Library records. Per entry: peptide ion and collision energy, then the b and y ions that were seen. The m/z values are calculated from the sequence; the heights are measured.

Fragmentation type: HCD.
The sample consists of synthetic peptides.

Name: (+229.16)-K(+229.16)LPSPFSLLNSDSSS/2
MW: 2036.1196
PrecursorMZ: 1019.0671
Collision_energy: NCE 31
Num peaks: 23
193.0819 31 y2
395.1409 31 y4
482.1729 51 y5
587.4281 299 b1
596.2158 62 y6
608.3787 453 b7++
664.9208 855 b8++
700.5121 474 b2
709.2999 62 y7
721.4628 793 b9++
778.4843 834 b10++
822.0002 268 b11++
879.5137 999 b12++
884.5970 299 b4
923.0297 422 b13++
966.5458 700 b14++
1128.7181 165 b6
1153.5371 144 y11
1215.7501 144 b7
1328.8342 247 b8
1337.6219 124 y13
1441.9183 196 b9
1450.7061 72 y14

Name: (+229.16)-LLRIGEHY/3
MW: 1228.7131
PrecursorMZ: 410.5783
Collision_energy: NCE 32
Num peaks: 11
182.0812 160 y1
306.7234 50 b3++
319.1401 50 y2
343.2543 70 b1
391.7761 70 b5++
456.2974 999 b6++
505.2041 40 y4
524.8269 300 b7++
618.2882 20 y5
887.4734 10 y7
911.5876 70 b6

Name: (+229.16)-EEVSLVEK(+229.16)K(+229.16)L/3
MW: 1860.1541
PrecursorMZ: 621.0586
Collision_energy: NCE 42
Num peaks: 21
359.2128 599 b1
423.8125 290 y3++
488.2554 999 b2
488.3338 140 y4++
489.3598 400 y2
537.8680 200 y5++
587.3238 460 b3
594.4100 120 y6++
637.9260 370 y7++
674.3558 619 b4
686.9080 150 b8++
687.4603 310 y8++
751.9816 260 y9++
787.4399 579 b5
846.6177 120 y3
886.5083 310 b6
975.6603 230 y4
1015.5509 250 b7
1074.7288 160 y5
1187.8127 50 y6
1274.8448 140 y7

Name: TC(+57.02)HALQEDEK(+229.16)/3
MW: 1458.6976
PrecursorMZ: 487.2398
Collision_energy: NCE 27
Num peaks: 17
262.0856 30 b2
292.1365 60 b5++
310.6763 80 y3++
356.1658 140 b6++
375.1976 30 y4++
376.2757 999 y1
399.1445 100 b3
420.6871 100 b7++
470.1816 340 b4
478.2005 140 b8++
505.3183 739 y2
583.2657 410 b5
620.3453 679 y3
711.3243 190 b6
749.3879 350 y4
840.3669 50 b7
955.3938 30 b8

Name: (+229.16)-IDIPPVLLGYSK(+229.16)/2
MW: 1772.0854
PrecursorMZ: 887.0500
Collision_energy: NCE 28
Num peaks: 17
343.2543 90 b1
376.2757 70 y1
458.2812 789 b2
463.3078 60 y2
571.3653 999 b3
601.8710 330 y9++
668.4180 60 b4
683.3926 90 y4
796.4766 50 y5
864.5392 50 b6
909.5607 60 y6
977.6233 40 b7
1090.7074 60 b8
1105.6819 60 y8
1202.7346 919 y9
1315.8187 260 y10
1430.8456 70 y11

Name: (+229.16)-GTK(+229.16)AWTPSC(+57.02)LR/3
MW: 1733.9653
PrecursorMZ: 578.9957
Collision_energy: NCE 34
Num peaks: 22
175.1190 611 y1
287.1917 42 b1
288.2030 55 y2
316.6629 42 y5++
367.1867 28 y6++
373.2523 139 b3++
388.2393 42 b2
408.7708 222 b4++
448.2337 28 y3
501.8105 500 b5++
535.2657 28 y4
552.3343 999 b6++
632.3185 402 y5
644.3767 278 b8++
674.3738 69 y9++
724.3920 250 b9++
724.8977 291 y10++
733.3661 166 y6
780.9341 222 b10++
919.4454 69 y7
990.4825 69 y8
1103.6614 28 b6

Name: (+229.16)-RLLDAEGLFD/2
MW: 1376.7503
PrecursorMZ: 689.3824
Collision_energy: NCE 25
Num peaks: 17
134.0448 10 y1
281.1132 390 y2
386.2713 20 b1
394.1973 20 y3
399.7554 30 b5++
451.2187 20 y4
464.2767 280 b6++
492.7874 190 b7++
549.3295 799 b8++
612.4395 40 b3
622.8636 999 b9++
651.2985 110 y6
727.4664 260 b4
798.5035 20 b5
927.5461 40 b6
984.5676 50 b7
1097.6516 180 b8

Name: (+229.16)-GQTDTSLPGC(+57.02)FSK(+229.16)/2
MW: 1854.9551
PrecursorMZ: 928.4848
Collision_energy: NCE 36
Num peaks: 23
287.1917 90 b1
376.2757 170 y1
415.2502 130 b2
463.3078 160 y2
516.2979 60 b3
610.3762 100 y3
631.3249 450 b4
732.3726 140 b5
770.4068 80 y4
819.4046 440 b6
827.4283 80 y5
924.4811 999 y6
932.4886 380 b7
1029.5414 10 b8
1037.5651 100 y7
1086.5629 30 b9
1124.5972 90 y8
1225.6448 160 y9
1246.5935 40 b10
1340.6718 40 y10
1393.6620 30 b11
1441.7195 40 y11
1480.6940 20 b12